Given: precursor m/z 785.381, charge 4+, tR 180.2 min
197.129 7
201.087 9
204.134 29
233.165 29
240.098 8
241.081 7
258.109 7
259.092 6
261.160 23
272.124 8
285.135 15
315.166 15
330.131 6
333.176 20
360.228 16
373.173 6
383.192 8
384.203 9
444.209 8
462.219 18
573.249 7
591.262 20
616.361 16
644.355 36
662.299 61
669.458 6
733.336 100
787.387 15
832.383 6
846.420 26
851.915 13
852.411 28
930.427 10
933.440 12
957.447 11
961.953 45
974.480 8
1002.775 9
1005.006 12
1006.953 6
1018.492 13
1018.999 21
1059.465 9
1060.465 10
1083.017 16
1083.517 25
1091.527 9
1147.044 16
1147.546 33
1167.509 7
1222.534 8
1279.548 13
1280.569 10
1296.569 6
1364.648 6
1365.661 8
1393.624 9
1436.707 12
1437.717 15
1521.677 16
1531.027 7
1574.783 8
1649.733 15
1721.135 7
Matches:
#1 FLVFHPAWGYFAHEYGLEQIAAEEEGK | high, 99%
PTMs: none
Formula: C150H204N34O41
Bond coverage: 17 of 26
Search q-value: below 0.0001
Protein: Adhesion protein, putative (CT2106, Q8KAQ0)
Residues: 248-274
Measured neutral mass: 3137.495 Da
Order taken from the database: F1-L2, F4-H5, P6-A12, G26-K27
Identified fragments:
201.09	int AE
204.13	y2
233.17	a2
240.10	int EQ-H2O
241.08	int EE-H2O
258.11	int EQ
259.09	int EE
261.16	b2
272.12	int AAE
285.14	int FH
315.17	y3-H2O
330.13	int AEE
333.18	y3
360.23	b3
384.20	int VFH
444.21	y4-H2O
462.22	y4
573.25	y5-H2O
591.26	y5
616.36	a5
644.36	b5
662.30	y6
733.34	y7
787.39	b13 2+
832.38	y22 3+
846.42	y8
851.92	b14 2+
933.44	b15 2+
957.45	y9-NH3
961.95	b16 2+
974.48	y9
1018.49	b17 2+
1019.00	b17 2+ iso1
1083.02	b18 2+
1083.52	b18 2+ iso1
1147.04	b19 2+
1147.55	b19 2+ iso1
1436.71	b12
1437.72	b12 iso1

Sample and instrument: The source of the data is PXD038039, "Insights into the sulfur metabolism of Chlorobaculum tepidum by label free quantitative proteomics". Derived from Chlorobaculum tepidum TLS. Experimental condition: material: whole cell lysate; time: 40 hours post incubation. The peptides result from digestion with trypsin. Fragmentation: HCD.